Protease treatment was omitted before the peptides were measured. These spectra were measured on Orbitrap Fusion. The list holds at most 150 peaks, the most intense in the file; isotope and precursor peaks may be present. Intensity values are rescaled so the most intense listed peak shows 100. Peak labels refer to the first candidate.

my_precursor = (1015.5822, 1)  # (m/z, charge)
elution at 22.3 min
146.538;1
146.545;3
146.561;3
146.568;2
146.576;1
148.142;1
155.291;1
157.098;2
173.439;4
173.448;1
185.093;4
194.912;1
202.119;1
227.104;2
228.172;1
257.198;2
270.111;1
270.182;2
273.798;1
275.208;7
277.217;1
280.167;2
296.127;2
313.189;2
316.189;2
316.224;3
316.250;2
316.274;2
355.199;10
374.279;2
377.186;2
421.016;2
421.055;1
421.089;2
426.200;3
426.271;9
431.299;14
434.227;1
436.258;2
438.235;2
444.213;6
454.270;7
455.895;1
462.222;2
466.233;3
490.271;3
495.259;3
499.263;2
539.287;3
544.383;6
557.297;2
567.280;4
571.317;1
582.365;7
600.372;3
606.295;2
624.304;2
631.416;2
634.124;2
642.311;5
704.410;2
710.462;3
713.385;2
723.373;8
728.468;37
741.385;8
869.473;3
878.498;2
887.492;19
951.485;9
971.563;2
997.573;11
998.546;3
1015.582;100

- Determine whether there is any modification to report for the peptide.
  No modification to report.

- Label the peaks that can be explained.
  275.208	y2
374.279	y3
431.299	y4
544.383	y5
631.416	y6
728.468	y7
642.311	b7
741.385	b8
869.473	b9
257.198	y2-H2O
710.462	y7-H2O
567.280	b6-H2O
624.304	b7-H2O
723.373	b8-H2O
713.385	a8
997.573	prec-H2O
998.546	prec-NH3
1015.582	prec
157.098	int(GV)
185.093	int(PS)
227.104	int(EP)
228.172	int(VK)
270.182	int(LGV)
355.199	int(PSLG)
454.270	int(PSLGV)
582.365	int(PSLGVK)

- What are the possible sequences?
  GTEPSLGVKK
ID confidence: high, 99%
Also possible: none close

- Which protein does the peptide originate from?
  Branched-chain-amino-acid aminotransferase, cytosolic (BCAT1, P54687), residues 168 to 177.

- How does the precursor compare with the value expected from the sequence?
  Expected m/z 1015.5782; deviation +3.9 ppm.

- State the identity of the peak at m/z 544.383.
  The ion y5 gives the peak at m/z 544.383; it corresponds to the last 5 residues (LGVKK), charge 1+.

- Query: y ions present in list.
  y2, y3, y4, y5, y6 and y7.